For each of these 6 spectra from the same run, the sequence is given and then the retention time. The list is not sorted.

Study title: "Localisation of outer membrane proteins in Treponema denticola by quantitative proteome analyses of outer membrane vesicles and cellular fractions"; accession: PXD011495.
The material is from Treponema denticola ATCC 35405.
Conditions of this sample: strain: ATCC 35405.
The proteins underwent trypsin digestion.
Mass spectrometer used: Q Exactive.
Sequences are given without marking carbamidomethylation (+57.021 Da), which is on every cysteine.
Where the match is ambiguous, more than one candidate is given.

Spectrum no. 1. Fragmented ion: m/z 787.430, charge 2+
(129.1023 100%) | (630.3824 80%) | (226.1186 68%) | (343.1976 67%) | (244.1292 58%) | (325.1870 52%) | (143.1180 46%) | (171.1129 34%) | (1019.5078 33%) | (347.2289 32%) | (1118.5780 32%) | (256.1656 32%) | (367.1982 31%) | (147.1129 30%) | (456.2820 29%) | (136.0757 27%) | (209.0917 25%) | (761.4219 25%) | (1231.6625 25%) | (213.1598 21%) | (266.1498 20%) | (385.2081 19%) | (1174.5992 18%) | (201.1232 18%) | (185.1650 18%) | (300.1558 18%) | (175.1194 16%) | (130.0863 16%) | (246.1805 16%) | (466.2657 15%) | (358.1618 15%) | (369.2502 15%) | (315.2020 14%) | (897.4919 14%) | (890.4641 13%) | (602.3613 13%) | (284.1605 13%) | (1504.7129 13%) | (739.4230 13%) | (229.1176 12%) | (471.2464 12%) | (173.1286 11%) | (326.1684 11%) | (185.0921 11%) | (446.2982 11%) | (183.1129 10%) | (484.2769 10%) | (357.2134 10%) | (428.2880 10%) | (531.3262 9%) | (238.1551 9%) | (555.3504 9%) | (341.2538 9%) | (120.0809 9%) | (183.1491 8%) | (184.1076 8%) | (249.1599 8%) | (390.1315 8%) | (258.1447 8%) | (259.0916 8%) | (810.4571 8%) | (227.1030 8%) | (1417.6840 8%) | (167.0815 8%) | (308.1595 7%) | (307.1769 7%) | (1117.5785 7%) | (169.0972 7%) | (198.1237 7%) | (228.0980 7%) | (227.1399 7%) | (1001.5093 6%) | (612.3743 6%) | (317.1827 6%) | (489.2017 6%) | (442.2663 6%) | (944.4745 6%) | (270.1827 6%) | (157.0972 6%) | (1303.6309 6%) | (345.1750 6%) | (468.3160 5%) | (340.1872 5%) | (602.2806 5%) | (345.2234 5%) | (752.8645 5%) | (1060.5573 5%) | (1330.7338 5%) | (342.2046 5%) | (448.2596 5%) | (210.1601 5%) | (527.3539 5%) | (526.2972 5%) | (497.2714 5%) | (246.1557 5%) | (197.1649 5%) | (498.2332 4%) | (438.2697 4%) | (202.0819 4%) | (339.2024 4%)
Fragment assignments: 147.11 = y1, 246.18 = y2, 347.23 = y3, 446.30 = y4, 630.38 = y6, 761.42 = y7, 890.46 = y8, 1019.51 = y9, 1118.58 = y10, 1231.66 = y11, 1330.73 = y12, 244.13 = b2, 343.20 = b3, 456.28 = b4, 555.35 = b5, 944.47 = b8, 129.10 = y1-18, 130.09 = y1-17, 428.29 = y4-18, 612.37 = y6-18, 226.12 = b2-18, 227.10 = b2-17, 325.19 = b3-18, 326.17 = b3-17, 438.27 = b4-18, 315.20 = a3, 527.35 = a5, 157.10 = internal PS-28, 167.08 = internal PS-18, 173.13 = internal VT-28, 183.11 = internal VT-18, 185.09 = internal PS, 185.17 = internal VL-28, 201.12 = internal VT, 213.16 = internal VL, 229.12 = internal VE, 259.09 = internal EE, 266.15 = internal PSV-18, 284.16 = internal PSV, 341.25 = internal KVL, 342.20 = internal LVE, 358.16 = internal VEE, 385.21 = internal PSVT, 390.13 = internal EEM, 471.25 = internal LVEE, 484.28 = internal PSVTV, 489.20 = internal VEEM
Sequences that fit:
  DKVLVEEMPSVTVK | 99%
RT: 60.2 min

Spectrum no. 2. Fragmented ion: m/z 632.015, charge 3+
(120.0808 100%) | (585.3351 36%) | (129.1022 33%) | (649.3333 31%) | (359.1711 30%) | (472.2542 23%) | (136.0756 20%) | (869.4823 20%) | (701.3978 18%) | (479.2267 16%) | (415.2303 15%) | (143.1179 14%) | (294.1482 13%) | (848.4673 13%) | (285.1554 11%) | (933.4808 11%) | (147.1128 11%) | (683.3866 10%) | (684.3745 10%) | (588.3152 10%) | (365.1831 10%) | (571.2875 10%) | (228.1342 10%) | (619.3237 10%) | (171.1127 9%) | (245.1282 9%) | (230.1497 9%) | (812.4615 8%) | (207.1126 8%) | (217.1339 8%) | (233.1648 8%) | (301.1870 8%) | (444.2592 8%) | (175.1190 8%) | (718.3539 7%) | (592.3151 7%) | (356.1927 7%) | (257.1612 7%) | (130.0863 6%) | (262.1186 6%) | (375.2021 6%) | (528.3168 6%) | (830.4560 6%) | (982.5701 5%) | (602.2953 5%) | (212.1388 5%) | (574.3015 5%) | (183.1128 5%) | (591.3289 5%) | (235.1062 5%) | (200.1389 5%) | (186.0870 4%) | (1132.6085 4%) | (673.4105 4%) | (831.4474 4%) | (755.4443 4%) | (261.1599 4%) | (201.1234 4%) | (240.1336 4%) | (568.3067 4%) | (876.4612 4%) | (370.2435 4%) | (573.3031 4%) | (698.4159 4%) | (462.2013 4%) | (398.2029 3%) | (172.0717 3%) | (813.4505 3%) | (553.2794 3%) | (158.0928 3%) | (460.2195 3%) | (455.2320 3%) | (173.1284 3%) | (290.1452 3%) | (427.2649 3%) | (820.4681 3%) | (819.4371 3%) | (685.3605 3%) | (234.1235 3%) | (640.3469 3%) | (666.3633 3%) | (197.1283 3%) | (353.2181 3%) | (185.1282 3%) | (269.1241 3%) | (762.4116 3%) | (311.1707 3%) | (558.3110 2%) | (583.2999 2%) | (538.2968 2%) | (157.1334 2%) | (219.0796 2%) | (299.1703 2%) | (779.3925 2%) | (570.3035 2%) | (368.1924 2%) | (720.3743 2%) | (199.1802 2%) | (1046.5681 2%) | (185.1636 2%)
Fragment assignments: 147.11 = y1, 294.15 = y2, 365.18 = y3, 479.23 = y4, 592.32 = y5, 649.33 = y6, 762.41 = y7, 819.44 = y8, 876.46 = y9, 933.48 = y10, 1046.57 = y11, 230.15 = b2, 588.32 = b5, 701.40 = b6, 848.47 = b7, 538.30 = b10(2+), 1132.61 = b11, 129.10 = y1-18, 130.09 = y1-17, 301.19 = y3-64, 415.23 = y4-64, 462.20 = y4-17, 528.32 = y5-64, 585.34 = y6-64, 698.42 = y7-64, 755.44 = y8-64, 812.46 = y9-64, 869.48 = y10-64, 982.57 = y11-64, 212.14 = b2-18, 570.30 = b5-18, 571.29 = b5-17, 683.39 = b6-18, 684.37 = b6-17, 830.46 = b7-18, 831.45 = b7-17, 820.47 = a7, 172.07 = internal GGG, 228.13 = internal LGG, 285.16 = internal GLN, 299.17 = internal LNA, 356.19 = internal GLNA, 359.17 = internal PFN, 375.20 = internal FNL, 460.22 = internal TPFN, 472.25 = internal PFNL, 619.32 = internal PFNLF, 120.08 = imm F
Sequences that fit:
  KTPFNLFLGGGLGLNAM(ox)K | 99%
RT: 76.8 min

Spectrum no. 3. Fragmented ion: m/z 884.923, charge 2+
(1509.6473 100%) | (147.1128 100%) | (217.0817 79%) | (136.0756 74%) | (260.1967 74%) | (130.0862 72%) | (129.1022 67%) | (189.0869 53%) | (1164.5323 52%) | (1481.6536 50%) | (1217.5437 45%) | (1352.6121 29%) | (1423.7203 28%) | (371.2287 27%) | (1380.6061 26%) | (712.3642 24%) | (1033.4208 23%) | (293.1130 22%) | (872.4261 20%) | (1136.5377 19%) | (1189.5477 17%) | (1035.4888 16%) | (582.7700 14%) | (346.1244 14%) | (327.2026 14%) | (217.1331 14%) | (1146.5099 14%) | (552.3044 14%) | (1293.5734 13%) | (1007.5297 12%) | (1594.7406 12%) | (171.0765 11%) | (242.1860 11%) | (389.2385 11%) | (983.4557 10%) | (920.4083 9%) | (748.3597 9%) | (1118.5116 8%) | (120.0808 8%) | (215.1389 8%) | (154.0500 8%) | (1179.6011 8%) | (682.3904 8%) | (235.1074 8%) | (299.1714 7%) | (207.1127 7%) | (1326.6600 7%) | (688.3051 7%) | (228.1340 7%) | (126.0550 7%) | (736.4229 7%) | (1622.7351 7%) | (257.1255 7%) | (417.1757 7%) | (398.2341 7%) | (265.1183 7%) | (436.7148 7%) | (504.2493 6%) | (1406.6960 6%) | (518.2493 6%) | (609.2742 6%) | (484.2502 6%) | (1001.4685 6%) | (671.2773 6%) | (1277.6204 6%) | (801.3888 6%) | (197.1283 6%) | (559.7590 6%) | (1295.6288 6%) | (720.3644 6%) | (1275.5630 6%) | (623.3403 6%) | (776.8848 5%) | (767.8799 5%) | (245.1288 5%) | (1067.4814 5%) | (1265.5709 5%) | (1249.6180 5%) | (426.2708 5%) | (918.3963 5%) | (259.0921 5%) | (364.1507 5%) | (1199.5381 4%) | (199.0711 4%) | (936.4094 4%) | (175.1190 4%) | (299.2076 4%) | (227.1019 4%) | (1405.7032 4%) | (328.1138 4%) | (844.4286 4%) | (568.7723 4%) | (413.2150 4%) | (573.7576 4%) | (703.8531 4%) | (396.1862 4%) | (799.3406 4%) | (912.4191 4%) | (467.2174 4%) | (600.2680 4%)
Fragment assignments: 147.11 = y1, 260.20 = y2, 389.24 = y3, 552.30 = y4, 623.34 = y5, 736.42 = y6, 1179.60 = y10, 1326.66 = y11, 1423.72 = y12, 712.36 = y12(2+), 776.88 = y13(2+), 217.08 = b2, 346.12 = b3, 918.40 = b8, 1033.42 = b9, 1146.51 = b10, 573.76 = b10(2+), 1217.54 = b11, 609.27 = b11(2+), 1380.61 = b12, 1509.65 = b13, 1622.74 = b14, 129.10 = y1-18, 130.09 = y1-17, 242.19 = y2-18, 371.23 = y3-18, 1405.70 = y12-18, 1406.70 = y12-17, 703.85 = y12-17(2+), 767.88 = y13-18(2+), 199.07 = b2-18, 328.11 = b3-18, 1199.54 = b11-18, 600.27 = b11-18(2+), 189.09 = a2, 1118.51 = a10, 1189.55 = a11, 1352.61 = a12, 1481.65 = a13, 1594.74 = a14, 207.11 = internal AY-28, 217.13 = internal PF-28, 227.10 = internal EP, 235.11 = internal AY, 245.13 = internal PF, 259.09 = internal EE, 265.12 = internal YE-28, 293.11 = internal YE, 364.15 = internal AYE, 417.18 = internal PFGD, 688.31 = internal PFGDRD, 120.08 = imm F, 136.08 = imm Y
Sequences that fit:
  SEEPFGDRDLAYEIK | 99%
RT: 58.9 min

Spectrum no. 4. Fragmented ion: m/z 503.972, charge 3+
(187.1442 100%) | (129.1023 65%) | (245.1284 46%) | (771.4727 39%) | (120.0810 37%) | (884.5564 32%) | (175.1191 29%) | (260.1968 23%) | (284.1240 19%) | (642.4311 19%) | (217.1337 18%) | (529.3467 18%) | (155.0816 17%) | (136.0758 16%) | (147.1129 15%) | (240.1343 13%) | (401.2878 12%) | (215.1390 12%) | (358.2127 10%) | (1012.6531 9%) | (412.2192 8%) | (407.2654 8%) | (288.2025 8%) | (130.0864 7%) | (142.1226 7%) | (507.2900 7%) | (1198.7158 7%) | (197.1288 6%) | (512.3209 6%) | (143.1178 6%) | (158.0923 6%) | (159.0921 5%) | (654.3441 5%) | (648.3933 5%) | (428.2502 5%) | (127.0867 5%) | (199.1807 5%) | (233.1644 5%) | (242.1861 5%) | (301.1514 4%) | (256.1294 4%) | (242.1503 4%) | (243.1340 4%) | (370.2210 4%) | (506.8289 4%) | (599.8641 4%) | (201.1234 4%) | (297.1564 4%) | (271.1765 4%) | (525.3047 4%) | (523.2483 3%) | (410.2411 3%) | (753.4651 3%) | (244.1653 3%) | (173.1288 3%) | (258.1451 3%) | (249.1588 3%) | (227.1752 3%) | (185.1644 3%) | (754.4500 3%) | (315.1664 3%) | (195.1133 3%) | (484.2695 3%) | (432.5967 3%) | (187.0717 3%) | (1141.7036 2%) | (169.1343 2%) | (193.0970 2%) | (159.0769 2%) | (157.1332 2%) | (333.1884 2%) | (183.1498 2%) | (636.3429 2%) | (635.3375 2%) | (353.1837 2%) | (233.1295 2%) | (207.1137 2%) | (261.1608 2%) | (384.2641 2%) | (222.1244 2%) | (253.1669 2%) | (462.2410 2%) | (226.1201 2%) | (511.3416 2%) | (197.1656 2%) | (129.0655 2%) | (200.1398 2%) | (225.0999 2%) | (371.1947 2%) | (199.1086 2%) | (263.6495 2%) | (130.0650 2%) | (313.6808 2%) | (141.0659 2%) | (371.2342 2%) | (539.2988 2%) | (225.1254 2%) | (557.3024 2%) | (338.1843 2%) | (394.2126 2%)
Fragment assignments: 175.12 = y1, 288.20 = y2, 401.29 = y3, 529.35 = y4, 642.43 = y5, 771.47 = y6, 884.56 = y7, 1012.65 = y8, 506.83 = y8(2+), 1141.70 = y9, 1198.72 = y10, 599.86 = y10(2+), 648.39 = y11(2+), 432.60 = y11(3+), 215.14 = b2, 313.68 = b6(2+), 370.22 = b7(2+), 158.09 = y1-17, 271.18 = y2-17, 384.26 = y3-17, 512.32 = y4-17, 753.47 = y6-18, 754.45 = y6-17, 197.13 = b2-18, 187.14 = a2, 127.09 = internal PG-28, 155.08 = internal PG, 159.08 = internal GE-28, 187.07 = internal GE, 199.18 = internal LL-28, 225.13 = internal IE-18, 227.18 = internal LL, 240.13 = internal EK-18, 242.15 = internal IQ, 242.19 = internal KI, 243.13 = internal IE, 258.15 = internal EK, 284.12 = internal PGE, 297.16 = internal GEK-18, 315.17 = internal GEK, 353.18 = internal EIQ-18, 371.19 = internal EIQ, 412.22 = internal PGEK, 428.25 = internal GEKI, 525.30 = internal PGEKI, 654.34 = internal PGEKIE
Sequences that fit:
  TIPGEKIEIQLLR | 99%
RT: 68.3 min

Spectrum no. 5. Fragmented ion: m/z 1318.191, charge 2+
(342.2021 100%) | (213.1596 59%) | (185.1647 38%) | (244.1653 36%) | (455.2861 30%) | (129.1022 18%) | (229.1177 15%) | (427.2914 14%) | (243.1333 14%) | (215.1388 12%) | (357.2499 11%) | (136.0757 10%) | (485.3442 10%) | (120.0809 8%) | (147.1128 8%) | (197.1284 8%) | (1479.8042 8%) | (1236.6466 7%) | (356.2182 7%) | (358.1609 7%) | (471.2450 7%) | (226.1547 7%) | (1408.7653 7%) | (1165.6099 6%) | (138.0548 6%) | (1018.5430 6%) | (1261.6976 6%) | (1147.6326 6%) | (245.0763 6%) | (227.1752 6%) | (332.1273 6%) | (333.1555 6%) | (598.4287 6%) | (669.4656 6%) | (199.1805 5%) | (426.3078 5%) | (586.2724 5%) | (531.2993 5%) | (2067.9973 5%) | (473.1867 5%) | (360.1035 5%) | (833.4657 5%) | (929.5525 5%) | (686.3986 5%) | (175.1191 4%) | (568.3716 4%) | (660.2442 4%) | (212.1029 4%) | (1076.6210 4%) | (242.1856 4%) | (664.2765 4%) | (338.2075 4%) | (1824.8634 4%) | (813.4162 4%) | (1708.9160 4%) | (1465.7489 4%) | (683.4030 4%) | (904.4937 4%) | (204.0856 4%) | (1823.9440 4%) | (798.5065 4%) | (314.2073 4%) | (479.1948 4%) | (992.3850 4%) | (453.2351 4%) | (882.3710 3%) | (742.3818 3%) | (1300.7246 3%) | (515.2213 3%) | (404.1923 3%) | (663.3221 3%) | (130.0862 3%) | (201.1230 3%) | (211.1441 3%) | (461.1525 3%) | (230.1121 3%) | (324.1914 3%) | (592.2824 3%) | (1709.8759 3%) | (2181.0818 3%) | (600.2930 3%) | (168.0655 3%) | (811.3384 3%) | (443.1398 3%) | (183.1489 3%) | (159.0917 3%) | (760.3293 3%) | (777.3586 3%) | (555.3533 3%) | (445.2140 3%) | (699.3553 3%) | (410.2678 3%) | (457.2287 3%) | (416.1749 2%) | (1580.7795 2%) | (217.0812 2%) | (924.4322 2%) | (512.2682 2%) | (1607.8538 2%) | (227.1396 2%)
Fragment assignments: 147.11 = y1, 244.17 = y2, 357.25 = y3, 485.34 = y4, 598.43 = y5, 669.47 = y6, 798.51 = y7, 929.55 = y8, 1076.62 = y9, 1261.70 = y11, 1408.77 = y12, 1479.80 = y13, 1607.85 = y14, 1708.92 = y15, 1823.94 = y16, 2068.00 = y18, 2181.08 = y19, 213.16 = b2, 342.20 = b3, 455.29 = b4, 568.37 = b5, 683.40 = b6, 129.10 = y1-18, 130.09 = y1-17, 226.15 = y2-18, 227.14 = y2-17, 324.19 = b3-18, 185.16 = a2, 314.21 = a3, 427.29 = a4, 183.15 = internal LP-28, 199.18 = internal II-28, 201.12 = internal VE-28, 211.14 = internal LP, 212.10 = internal TQ-18, 215.14 = internal EI-28, 217.08 = internal DT, 227.18 = internal II, 229.12 = internal VE, 230.11 = internal TQ, 242.19 = internal LK, 243.13 = internal EI, 245.08 = internal DE, 332.13 = internal MEA, 333.16 = internal AFN, 338.21 = internal EII-18, 356.22 = internal EII, 358.16 = internal IDE, 360.10 = internal DED, 404.19 = internal AFNA, 416.17 = internal DTQA, 426.31 = internal ALKL, 445.21 = internal MEAL, 461.15 = internal DEDT, 471.25 = internal EIID, 473.19 = internal IDED, 479.19 = internal AFME, 120.08 = imm F
Sequences that fit:
  LVEIIDEDTQAFNAFMEALKLPK | 99%
RT: 81.5 min

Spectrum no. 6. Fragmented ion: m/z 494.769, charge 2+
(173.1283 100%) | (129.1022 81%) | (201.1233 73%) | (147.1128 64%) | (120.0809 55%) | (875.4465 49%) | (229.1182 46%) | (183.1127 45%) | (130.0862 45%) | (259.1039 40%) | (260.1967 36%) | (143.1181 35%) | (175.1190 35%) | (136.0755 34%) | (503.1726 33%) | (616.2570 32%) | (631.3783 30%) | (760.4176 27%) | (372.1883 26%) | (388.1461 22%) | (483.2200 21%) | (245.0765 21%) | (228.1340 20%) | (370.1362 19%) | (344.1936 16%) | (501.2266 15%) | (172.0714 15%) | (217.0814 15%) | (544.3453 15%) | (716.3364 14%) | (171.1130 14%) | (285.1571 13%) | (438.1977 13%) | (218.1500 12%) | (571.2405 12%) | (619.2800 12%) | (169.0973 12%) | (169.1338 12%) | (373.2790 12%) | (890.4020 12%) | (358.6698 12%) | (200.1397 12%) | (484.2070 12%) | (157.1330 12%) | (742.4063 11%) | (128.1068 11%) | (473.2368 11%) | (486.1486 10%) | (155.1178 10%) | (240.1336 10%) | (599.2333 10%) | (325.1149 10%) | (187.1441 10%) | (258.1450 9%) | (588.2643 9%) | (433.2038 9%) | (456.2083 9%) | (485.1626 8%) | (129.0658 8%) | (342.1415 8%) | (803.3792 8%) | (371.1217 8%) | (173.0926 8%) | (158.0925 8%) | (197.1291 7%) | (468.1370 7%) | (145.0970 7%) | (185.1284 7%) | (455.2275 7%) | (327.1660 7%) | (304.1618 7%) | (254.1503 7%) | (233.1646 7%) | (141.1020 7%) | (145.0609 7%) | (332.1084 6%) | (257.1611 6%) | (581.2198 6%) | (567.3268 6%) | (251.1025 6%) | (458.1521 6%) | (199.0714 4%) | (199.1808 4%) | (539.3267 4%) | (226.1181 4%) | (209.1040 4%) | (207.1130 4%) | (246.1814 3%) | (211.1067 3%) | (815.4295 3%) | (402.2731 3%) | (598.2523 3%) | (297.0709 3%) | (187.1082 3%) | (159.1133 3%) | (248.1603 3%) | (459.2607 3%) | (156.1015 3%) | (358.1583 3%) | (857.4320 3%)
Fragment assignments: 147.11 = y1, 260.20 = y2, 373.28 = y3, 544.35 = y5, 631.38 = y6, 760.42 = y7, 875.45 = y8, 229.12 = b2, 358.16 = b3, 616.26 = b6, 129.10 = y1-18, 130.09 = y1-17, 742.41 = y7-18, 857.43 = y8-18, 211.11 = b2-18, 484.21 = b5-18, 598.25 = b6-18, 599.23 = b6-17, 201.12 = a2, 588.26 = a6, 259.10 = internal SGN, 285.16 = internal GNI, 332.11 = internal DES, 372.19 = internal SGNI, 388.15 = internal ESGN
Sequences that fit:
  IDESGNIIK | 99%
Likely co-fragmented peptide: VSSPWEER (2+, m/z 495.24): 175.12 = y1, 187.11 = b2, 304.16 = y2, 433.20 = y3, 619.28 = y4, 716.34 = y5, 890.40 = y7
RT: 38.0 min